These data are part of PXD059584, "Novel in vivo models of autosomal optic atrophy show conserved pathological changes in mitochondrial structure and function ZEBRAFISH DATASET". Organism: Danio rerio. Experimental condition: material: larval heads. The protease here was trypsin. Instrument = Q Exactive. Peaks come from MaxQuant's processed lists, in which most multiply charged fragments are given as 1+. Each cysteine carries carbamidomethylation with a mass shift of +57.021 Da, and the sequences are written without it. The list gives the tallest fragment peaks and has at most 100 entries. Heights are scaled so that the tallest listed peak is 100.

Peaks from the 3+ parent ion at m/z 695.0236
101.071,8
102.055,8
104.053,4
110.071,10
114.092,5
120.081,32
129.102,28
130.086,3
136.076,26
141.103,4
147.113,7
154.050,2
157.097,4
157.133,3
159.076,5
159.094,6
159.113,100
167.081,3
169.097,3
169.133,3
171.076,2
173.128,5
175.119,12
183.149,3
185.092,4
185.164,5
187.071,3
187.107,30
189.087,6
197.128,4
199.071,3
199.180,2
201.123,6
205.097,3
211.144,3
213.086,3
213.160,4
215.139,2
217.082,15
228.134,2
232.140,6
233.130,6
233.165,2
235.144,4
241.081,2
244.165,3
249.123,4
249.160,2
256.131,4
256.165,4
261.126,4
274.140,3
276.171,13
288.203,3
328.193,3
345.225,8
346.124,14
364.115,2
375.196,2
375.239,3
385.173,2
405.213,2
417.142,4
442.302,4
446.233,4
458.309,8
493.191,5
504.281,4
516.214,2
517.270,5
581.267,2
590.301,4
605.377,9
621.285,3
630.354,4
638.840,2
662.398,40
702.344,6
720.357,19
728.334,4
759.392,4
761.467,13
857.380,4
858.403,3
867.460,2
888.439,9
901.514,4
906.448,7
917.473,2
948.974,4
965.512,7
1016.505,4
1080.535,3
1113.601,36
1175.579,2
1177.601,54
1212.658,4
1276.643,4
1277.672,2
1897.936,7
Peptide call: SVSEEFKVPDGM(+15.99)VGFIIGR
Conf.: 99%
PTMs: oxidation on M12; Formula: C93H147N23O29S; Precursor mass error: +1.6 ppm; Intensity explained: 67%; Cleavages seen: 12 of 18; From protein: Far upstream element-binding protein 1 isoform X1 (fubp1, A0AB32TXQ2); Position in protein: 89-107; Organism: Danio rerio; Observed mass: 2082.049 Da
Assignments:
- 159.113: a2
- 1177.601: y11
- 662.398: y6
- 1113.601: y11-CH4SO
- 120.081: F immonium
- 187.107: b2
- 129.102: int. VG-CO
- 217.082: int. SE
- 346.124: int. SEE
- 276.171: int. FK
- 761.467: y7
- 175.119: y1
- 605.377: y5
- 888.439: b8-H2O
- 102.055: E immonium
- 458.309: y4
- 345.225: y3
- 906.448: b8
- 965.512: y9
- 232.140: y2
- 189.087: int. SE-CO
- 493.191: int. SEEF
- 185.092: int. PD-CO
- 197.128: int. VP
- 157.097: int. VG
- 256.131: b3-H2O
- 417.142: int. PDGM(+15.99)
- 104.053: M immonium
- 948.974: y17 2+
- 504.281: int. EFKV
- 274.140: b3
- 213.086: int. PD
- 169.133: int. VP-CO
- 169.097: b2-H2O
- 375.239: int. FKV
- 199.071: int. SE-H2O
- 328.193: y3-NH3
- 205.097: int. GF
- 385.173: b4-H2O
- 638.840: y12 2+
- 405.213: int. EFK
- 516.214: int. PDGM(+15.99)V